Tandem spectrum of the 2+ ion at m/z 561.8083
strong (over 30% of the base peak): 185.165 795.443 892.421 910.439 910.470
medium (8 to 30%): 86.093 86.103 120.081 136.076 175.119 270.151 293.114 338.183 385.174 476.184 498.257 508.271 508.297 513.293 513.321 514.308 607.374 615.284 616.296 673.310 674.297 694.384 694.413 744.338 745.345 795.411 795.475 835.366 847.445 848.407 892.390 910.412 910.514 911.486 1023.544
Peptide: VLDTSVAYVR, probability 99%
Modified residues: none
Chemical formula: C50H83N13O16
Precursor mass error: -5.4 ppm
Bond coverage: 6 of 9
Species: Homo sapiens
Residues the ladder does not order: S5-V6, A7-V9
Labelled peaks:
86.093 → imm(L/I)
136.076 → imm(Y)
175.119 → y1
185.165 → a2
498.257 → b5-H2O
508.297 → y4
694.384 → y6
795.443 → y7
910.470 → y8
1023.544 → y9

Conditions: Species sampled: Homo sapiens. Proteolysis: trypsin. Spectra were acquired on TripleTOF 5600.